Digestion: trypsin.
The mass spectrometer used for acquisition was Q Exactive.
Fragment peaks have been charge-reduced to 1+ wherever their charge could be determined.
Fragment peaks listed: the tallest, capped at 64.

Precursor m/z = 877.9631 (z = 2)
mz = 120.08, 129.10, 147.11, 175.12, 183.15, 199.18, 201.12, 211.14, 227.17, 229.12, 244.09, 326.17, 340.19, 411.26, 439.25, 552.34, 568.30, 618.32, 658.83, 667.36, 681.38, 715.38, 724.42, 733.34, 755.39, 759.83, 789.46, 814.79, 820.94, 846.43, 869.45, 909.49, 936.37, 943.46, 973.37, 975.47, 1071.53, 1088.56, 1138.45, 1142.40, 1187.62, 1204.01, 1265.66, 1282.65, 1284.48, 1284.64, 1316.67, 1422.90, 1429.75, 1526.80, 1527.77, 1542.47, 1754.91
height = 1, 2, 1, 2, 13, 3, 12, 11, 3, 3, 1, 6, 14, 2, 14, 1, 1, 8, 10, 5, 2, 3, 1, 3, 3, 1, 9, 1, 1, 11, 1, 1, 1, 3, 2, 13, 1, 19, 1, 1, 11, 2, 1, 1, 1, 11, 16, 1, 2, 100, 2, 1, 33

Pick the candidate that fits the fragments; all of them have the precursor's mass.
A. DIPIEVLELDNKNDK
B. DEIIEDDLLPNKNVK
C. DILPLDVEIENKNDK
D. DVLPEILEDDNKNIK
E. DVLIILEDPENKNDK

A; DIPIEVLELDNKNDK. Compare the matched b and y ions: 18 for A, 1 for B, 10 for C, 6 for D and 2 for E.

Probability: 99%
Labelled peaks:
| m/z | ion |
|---|---|
| 129.10 | y1-H2O |
| 147.11 | y1 |
| 183.15 | int. IP-CO |
| 201.12 | a2 |
| 211.14 | int. IP |
| 229.12 | b2 |
| 326.17 | b3 |
| 340.19 | int. PIE |
| 411.26 | a4 |
| 439.25 | b4 |
| 552.34 | int. PIEVL |
| 568.30 | b5 |
| 618.32 | y5 |
| 658.83 | y11 2+ |
| 667.36 | b6 |
| 681.38 | int. PIEVLE |
| 715.38 | y12 2+ |
| 733.34 | y6 |
| 755.39 | y13-NH3 2+ |
| 846.43 | y7 |
| 869.45 | precursor-NH3 2+ |
| 909.49 | b8 |
| 975.47 | y8 |
| 1071.53 | y9-NH3 |
| 1088.56 | y9 |
| 1187.62 | y10 |
| 1316.67 | y11 |
| 1429.75 | y12 |
| 1526.80 | y13 |
| 1754.91 | precursor |